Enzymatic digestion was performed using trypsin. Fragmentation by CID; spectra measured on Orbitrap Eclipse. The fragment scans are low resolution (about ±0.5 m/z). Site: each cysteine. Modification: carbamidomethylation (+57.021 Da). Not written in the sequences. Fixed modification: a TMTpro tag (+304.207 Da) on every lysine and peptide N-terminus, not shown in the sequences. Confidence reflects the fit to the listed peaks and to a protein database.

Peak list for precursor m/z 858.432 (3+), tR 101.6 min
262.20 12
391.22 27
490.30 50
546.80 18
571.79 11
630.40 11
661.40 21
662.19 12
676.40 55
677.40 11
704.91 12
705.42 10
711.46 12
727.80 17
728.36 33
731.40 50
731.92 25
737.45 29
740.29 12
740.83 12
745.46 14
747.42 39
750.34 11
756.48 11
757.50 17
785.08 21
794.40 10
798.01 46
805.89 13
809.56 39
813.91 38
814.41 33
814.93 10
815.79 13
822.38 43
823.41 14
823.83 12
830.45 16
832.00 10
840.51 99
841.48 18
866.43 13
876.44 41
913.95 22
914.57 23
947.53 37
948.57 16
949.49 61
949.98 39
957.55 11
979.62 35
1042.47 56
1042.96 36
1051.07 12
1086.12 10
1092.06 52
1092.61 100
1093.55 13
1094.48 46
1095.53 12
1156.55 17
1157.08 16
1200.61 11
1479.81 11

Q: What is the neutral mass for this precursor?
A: 2572.274 Da, obtained as 3 × (m/z − 1.00728).

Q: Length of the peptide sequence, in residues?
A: It has 20 residues.

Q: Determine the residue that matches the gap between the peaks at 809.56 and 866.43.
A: The difference is 56.87, which corresponds to glycine (G), residue mass 57.02.

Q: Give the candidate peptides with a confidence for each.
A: FEEVGLINDSAFAEAWVESR, probability 99%

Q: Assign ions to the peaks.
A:
m/z 262.20: y2
m/z 391.22: y3
m/z 490.30: y4
m/z 661.40: b9^2
m/z 676.40: y5
m/z 677.40: y5 iso1
m/z 704.91: b10^2
m/z 731.40: b11-H2O^2
m/z 740.29: b11^2
m/z 747.42: y6
m/z 798.01: y14^2
m/z 809.56: b4
m/z 813.91: b12^2
m/z 840.51: b13-H2O^2
m/z 866.43: b5
m/z 876.44: y7
m/z 913.95: b14^2
m/z 947.53: y8
m/z 948.57: y8 iso1
m/z 949.49: b15^2
m/z 979.62: b6
m/z 1042.47: b16^2
m/z 1092.06: b17^2
m/z 1094.48: y9
m/z 1095.53: y9 iso1
m/z 1156.55: b18^2
m/z 1479.81: b11

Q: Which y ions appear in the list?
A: y2, y3, y4, y5, y6, y7, y8, y9 and y14.